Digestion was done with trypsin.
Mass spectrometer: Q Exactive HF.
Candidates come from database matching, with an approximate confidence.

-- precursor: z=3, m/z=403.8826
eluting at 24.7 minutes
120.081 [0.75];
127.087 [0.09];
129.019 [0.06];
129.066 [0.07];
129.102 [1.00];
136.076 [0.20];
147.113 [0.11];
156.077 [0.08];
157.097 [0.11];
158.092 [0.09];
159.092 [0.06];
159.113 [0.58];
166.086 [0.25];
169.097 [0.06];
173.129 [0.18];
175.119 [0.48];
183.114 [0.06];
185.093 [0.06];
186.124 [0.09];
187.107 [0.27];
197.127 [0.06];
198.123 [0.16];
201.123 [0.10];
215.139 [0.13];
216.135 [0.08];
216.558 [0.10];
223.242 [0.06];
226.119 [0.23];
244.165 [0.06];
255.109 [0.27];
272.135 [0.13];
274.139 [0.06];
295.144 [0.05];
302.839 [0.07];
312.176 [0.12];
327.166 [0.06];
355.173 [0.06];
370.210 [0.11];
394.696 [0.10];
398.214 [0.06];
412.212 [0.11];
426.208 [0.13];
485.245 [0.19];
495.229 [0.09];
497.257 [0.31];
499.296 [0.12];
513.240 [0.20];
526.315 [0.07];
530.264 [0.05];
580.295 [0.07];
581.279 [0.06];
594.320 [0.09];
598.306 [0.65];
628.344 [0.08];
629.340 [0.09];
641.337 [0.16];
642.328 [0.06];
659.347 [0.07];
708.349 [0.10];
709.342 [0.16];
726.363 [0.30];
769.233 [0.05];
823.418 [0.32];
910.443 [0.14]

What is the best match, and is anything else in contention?
ISVSPQTGQHR, 99%

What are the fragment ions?
y1-NH3 158.092
a2 173.129
y1 175.119
b2-H2O 183.114
b2 201.123
int(SVS) 274.139
y2 312.176
int(PQT) 327.166
y6-NH3 2+ 355.173
y7 2+ 412.212
y4 497.257
y5-H2O 580.295
y5-NH3 581.279
b6-H2O 594.320
y5 598.306
y6-H2O 708.349
y6-NH3 709.342
y6 726.363
y7 823.418
y8 910.443